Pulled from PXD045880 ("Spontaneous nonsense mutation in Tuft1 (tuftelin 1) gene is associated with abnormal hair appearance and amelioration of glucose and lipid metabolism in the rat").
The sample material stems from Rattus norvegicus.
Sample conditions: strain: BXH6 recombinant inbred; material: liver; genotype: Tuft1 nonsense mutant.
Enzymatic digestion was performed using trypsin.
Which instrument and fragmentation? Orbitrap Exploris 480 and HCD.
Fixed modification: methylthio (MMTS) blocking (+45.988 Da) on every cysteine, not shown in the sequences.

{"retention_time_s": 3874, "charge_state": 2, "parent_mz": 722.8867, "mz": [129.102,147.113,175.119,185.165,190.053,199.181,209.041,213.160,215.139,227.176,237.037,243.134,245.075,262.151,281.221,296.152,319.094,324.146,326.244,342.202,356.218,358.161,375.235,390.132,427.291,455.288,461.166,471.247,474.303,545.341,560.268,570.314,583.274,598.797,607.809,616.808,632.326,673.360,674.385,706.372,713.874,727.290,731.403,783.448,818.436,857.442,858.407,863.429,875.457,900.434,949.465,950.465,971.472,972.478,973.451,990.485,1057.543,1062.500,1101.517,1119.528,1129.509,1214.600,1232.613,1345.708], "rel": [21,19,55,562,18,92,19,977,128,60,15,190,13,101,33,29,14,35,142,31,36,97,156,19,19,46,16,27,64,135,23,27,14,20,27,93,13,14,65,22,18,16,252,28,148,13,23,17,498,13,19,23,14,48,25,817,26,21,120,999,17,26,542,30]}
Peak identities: 175.12 [y1+ +R]; 262.15 [y2+ +S]; 375.24 [y3+ +L]; 474.30 [y4+ +V]; 545.34 [y5+ +A]; 674.39 [y6+ +E]; 731.40 [y7+ +G]; 818.44 [y8+ +S]; 875.46 [y9+ +G]; 990.49 [y10+ +D]; 1119.53 [y11+ +E]; 560.27 [y11++]; 1232.61 [y12+ +I]; 616.81 [y12++]; 1345.71 [y13+ +L]; 213.16 [b2+ +VL]; 326.24 [b3+ +I]; 455.29 [b4+ +E]; 570.31 [b5+ +D]; 900.43 [b9+]; 971.47 [b10+ +A]; 857.44 [y9-H2O+]; 972.48 [y10-H2O+]; 973.45 [y10-NH3+]; 1101.52 [y11-H2O+]; 1214.60 [y12-H2O+]; 607.81 [y12-H2O++]; 185.17 [a2+]; 427.29 [a4+]; 713.87 [parent-H2O++]; 199.18 [int(LI-CO)]; 215.14 [int(IE-CO)]; 227.18 [int(LI)]; 243.13 [int(IE)]; 245.08 [int(ED)]; 356.22 [int(LIE)]; 358.16 [int(IED)]; 471.25 [int(LIED)]
Putative IDs:
#1 VLIEDGSGEAVLSR, 99%
Modified residues: none
Elemental formula: C61H105N17O23
Precursor mass error: +1.3 ppm
Bond coverage: 13 of 13
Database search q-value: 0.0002
Source protein: Complement C3 (C3, P01026)
Residues: 291-304
Precursor neutral mass: 1443.759 Da
Stretches of unproven order: none